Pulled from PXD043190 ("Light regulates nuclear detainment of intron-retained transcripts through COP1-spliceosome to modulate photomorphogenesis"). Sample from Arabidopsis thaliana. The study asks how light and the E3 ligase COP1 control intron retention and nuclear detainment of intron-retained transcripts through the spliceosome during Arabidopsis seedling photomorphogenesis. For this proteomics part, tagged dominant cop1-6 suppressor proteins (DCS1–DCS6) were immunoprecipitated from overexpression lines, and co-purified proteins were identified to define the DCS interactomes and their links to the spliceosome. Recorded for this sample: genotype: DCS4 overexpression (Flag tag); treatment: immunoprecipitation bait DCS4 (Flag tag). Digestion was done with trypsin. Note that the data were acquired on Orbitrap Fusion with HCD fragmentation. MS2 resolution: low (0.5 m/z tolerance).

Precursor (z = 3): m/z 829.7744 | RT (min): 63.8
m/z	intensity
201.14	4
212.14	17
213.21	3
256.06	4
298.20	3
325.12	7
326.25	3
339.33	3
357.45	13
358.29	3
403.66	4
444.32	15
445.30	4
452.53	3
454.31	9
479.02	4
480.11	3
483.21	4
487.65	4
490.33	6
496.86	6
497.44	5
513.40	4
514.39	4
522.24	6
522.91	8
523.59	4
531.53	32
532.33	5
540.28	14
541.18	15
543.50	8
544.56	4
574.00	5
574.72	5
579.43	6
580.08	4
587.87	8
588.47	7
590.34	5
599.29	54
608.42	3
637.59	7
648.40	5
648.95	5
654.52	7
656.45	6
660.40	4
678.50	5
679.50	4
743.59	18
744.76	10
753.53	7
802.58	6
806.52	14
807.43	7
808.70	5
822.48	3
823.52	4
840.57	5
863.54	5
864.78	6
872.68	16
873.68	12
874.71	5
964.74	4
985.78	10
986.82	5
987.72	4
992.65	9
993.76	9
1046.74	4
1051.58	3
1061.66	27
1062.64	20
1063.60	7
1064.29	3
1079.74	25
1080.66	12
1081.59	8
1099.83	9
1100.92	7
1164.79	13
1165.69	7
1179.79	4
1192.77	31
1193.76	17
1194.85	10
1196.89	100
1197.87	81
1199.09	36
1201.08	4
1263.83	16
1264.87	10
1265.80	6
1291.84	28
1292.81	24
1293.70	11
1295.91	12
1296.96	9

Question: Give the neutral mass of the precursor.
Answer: The expression (m/z − 1.00728) × 3 evaluates to 2486.301 Da.

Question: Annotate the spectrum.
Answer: y3 (357.45); y3 M+1 (358.29); y4 (444.32); y4 M+1 (445.30); b4 (490.33); b9 2+ (496.86); b10-H2O 2+ (531.53); y5 (543.50); y5 M+1 (544.56); b11-H2O 2+ (587.87); y11 2+ (599.29); b6 (678.50); y7 (743.59); y7 M+1 (744.76); b7 (806.52); b7 M+1 (807.43); b15 2+ (808.70); b8 (863.54); y8 (872.68); y9 (985.78); y9 M+1 (986.82); b9 (992.65); b10-H2O (1061.66); y20 2+ (1064.29); b10 (1079.74); b10 M+1 (1080.66); y10 (1099.83); y10 M+1 (1100.92); b11 (1192.77); b11 M+1 (1193.76); y11 (1196.89); y11 M+1 (1197.87); b12 (1291.84); b12 M+1 (1292.81); y12 (1295.91); y12 M+1 (1296.96)

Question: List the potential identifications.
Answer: FRGESTQGESIVPNIESIVSPIK
Match confidence: secure

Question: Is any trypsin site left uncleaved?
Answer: The number of missed sites is 1: after R2.

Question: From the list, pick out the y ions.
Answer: y3, y4, y5, y7, y8, y9, y10, y11, y12 and y20.

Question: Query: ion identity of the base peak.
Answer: Assignment for m/z 1196.89: y11, i.e. the last 11 residues (PNIESIVSPIK), charge 1+.